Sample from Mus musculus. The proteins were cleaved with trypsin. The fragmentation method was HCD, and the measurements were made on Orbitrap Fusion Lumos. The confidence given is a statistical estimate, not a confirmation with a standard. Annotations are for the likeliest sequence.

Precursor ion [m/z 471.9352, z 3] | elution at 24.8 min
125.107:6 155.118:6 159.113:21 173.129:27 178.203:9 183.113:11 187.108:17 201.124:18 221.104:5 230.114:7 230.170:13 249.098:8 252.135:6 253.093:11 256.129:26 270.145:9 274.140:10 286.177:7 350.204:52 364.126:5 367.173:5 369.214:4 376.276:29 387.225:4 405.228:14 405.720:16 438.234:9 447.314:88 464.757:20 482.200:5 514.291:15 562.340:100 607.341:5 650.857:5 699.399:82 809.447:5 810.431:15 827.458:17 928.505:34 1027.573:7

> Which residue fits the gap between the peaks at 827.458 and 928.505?
The match is threonine (T): gap 101.047, residue mass 101.048.

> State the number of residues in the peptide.
Its length is 11 residues.

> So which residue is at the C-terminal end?
K = lysine.

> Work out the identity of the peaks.
159.113 (int. SV-CO), 173.129 (a2), 183.113 (b2-H2O), 187.108 (int. SV), 201.124 (b2), 230.114 (int. TQ), 230.170 (tag ion), 253.093 (int. HD), 256.129 (int. SSV-H2O), 270.145 (b3-H2O), 274.140 (int. SSV), 286.177 (int. SVV), 350.204 (y4++), 367.173 (int. TQH), 369.214 (b4-H2O), 376.276 (y1), 387.225 (b4), 405.228 (y5-H2O++), 405.720 (y5-NH3++), 447.314 (y2), 464.757 (y6++), 482.200 (int. TQHD), 514.291 (y7++), 562.340 (y3), 607.341 (y9++), 650.857 (y10++), 699.399 (y4), 809.447 (y5-H2O), 810.431 (y5-NH3), 827.458 (y5), 928.505 (y6), 1027.573 (y7)

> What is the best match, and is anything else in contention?
* LSSVVTQHDAK[TMT6plex]	near certain

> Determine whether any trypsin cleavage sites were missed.
Count: 0.

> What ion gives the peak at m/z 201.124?
The signal at m/z 201.124 corresponds to b2, namely the first 2 residues (LS), charge 1+.

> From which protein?
Tyrosine--tRNA ligase, cytoplasmic (Yars1, Q91WQ3), residues 136 to 146.

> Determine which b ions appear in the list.
b2 and b4.